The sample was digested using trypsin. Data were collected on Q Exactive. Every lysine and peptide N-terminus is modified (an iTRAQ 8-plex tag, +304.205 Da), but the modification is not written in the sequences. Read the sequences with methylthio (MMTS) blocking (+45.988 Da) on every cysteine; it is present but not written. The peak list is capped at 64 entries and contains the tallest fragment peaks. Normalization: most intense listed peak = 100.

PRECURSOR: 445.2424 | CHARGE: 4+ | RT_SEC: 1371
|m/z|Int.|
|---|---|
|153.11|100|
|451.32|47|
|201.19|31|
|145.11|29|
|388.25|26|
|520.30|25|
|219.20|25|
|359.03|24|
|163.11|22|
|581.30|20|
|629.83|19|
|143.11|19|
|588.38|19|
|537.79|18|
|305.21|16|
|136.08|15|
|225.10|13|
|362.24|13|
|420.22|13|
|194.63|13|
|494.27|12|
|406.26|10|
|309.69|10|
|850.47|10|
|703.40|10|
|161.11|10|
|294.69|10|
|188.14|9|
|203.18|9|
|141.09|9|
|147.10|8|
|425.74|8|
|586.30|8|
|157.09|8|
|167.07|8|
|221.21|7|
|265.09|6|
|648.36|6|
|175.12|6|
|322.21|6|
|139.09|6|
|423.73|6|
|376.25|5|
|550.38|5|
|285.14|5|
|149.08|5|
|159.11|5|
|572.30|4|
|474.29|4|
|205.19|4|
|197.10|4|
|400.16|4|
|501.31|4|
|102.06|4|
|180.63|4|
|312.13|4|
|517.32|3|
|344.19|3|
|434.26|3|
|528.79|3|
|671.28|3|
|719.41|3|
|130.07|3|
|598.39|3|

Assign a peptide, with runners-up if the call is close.
#1 TNPSSHFDHK, near certain

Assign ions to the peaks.
| m/z | ion |
|---|---|
| 294.69 | y2++ |
| 305.21 | tag ion |
| 400.16 | int HFD |
| 406.26 | b1 |
| 420.22 | y8+++ |
| 425.74 | y4++ |
| 451.32 | y1 |
| 494.27 | y5++ |
| 520.30 | b2 |
| 528.79 | y6-H2O++ |
| 572.30 | y7-H2O++ |
| 581.30 | y7++ |
| 588.38 | y2 |
| 629.83 | y8++ |
| 671.28 | int PSSHFD |
| 703.40 | y3 |
| 850.47 | y4 |

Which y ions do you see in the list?
y1, y2, y3, y4, y5, y7 and y8.

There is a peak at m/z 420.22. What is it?
You are looking at y8+++ at m/z 420.22, which corresponds to the last 8 residues (PSSHFDHK), charge 3+.

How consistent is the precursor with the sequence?
The theoretical m/z is 445.2415, which gives an error of +2.0 ppm.